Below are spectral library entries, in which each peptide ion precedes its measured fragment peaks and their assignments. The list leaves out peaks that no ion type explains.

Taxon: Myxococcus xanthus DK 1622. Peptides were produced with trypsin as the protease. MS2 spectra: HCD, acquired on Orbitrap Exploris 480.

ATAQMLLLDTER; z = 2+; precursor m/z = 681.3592
301.151 97 int(TAQ)
331.144 106 int(AQM)
372.188 225 b4
405.212 277 y3
444.227 68 int(AQML)
503.227 156 b5
520.234 395 y4
550.791 145 y9-H2O++
616.312 102 b6
633.322 713 y5
729.390 64 b7
746.404 999 y6
859.491 924 y7
990.530 994 y8
1101.567 101 y9-NH3
1118.597 252 y9
1189.623 206 y10
Posterior probability: 0.99

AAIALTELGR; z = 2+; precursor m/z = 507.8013
256.166 347 b3
327.202 195 b4
345.224 90 y3
498.795 295 p-H2O++
575.315 577 y5
688.399 652 y6
759.435 999 y7
872.519 226 y8
Posterior probability: 0.99

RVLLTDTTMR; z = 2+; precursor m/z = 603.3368
289.132 116 y2-NH3
508.256 810 y4
594.825 999 p-NH3++
681.388 119 b6-NH3
698.420 808 b6
724.321 79 y6
837.413 128 y7
900.518 162 b8
950.495 195 y8
1031.551 212 b9
1049.568 308 y9
Posterior probability: 0.99

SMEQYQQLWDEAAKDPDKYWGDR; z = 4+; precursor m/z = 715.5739
257.126 125 int(QQ)
258.108 421 int(EQ)
292.129 395 int(QY)
347.169 146 y3
348.123 332 b3
412.705 123 y6++
420.188 276 int(QYQ)
476.180 184 b4
518.746 999 y8++
533.250 337 y4
576.257 131 y9++
617.948 143 y15+++
639.245 151 b5
640.313 130 y10++
655.642 149 y16+++
675.825 211 y11++
696.310 316 y5
698.328 189 y17+++
711.343 329 y12++
741.021 133 y18+++
741.355 200 y18+++ iso1
767.348 129 y13-NH3++
775.866 315 y13++
795.375 240 y19+++
795.704 543 y19+++ iso1
824.403 265 y6
833.379 924 y14++
895.366 128 b7
926.419 970 y15++
982.961 486 y16++
983.463 651 y16++ iso1
1036.484 457 y8
1038.483 356 y17-NH3++
1046.994 422 y17++
1102.521 132 y18-NH3++
1151.508 221 y9
1192.552 207 y19++
Posterior probability: 0.99

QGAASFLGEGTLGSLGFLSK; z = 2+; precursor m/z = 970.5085
257.125 272 b3
310.151 64 b4-H2O
311.136 239 b4-NH3
328.161 205 b4
347.231 155 y3
397.183 74 b5-H2O
398.168 181 b5-NH3
415.198 72 b5
494.301 94 y4
544.257 94 b6-H2O
545.243 103 b6-NH3
551.319 231 y5
657.346 56 b7-H2O
658.329 123 b7-NH3
664.410 94 y6
675.346 95 b7
715.349 63 b8-NH3
751.439 118 y7
808.447 330 y8
921.533 166 y9
961.504 678 p-H2O++
1022.574 124 y10
1079.607 388 y11
1208.660 200 y12
1248.661 123 y13-NH3
1265.676 999 y13
1378.759 502 y14
1525.825 230 y15
1612.856 221 y16
1683.889 113 y17
Posterior probability: 0.99

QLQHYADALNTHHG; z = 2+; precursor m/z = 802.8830
275.125 23 int(HH)
350.158 78 y3
352.197 53 b3-H2O
370.210 70 b3
451.204 42 y4
489.260 28 b4-H2O
490.241 85 b4-NH3
507.269 42 b4
565.247 63 y5
618.281 106 y11++
642.337 24 a5
652.317 29 b5-H2O
653.308 54 b5-NH3
670.333 61 b5
673.305 57 y12-H2O++
673.802 113 y12-NH3++
678.331 36 y6
682.312 40 y12++
682.816 42 y12++ iso1
687.830 32 b12-H2O++
688.324 37 b12-NH3++
696.836 21 b12++
697.340 22 b12++ iso1
724.343 36 b6-NH3
741.367 24 b6
749.369 113 y7
756.369 31 b13-H2O++
756.854 72 b13-NH3++
765.368 49 b13++
793.877 517 p-H2O++
794.372 999 p-NH3++
838.384 39 b7-H2O
839.369 70 b7-NH3
856.396 26 b7
864.396 77 y8
910.414 34 b8-NH3
927.427 22 b8
935.434 195 y9
1022.501 21 b9-H2O
1098.498 196 y10
1137.538 35 b10-NH3
1235.557 170 y11
1237.589 40 b11-H2O
1238.584 48 b11-NH3
1255.607 29 b11
1346.595 39 y12-NH3
1374.651 46 b12-H2O
1375.649 79 b12-NH3
1392.672 42 b12
Posterior probability: 0.99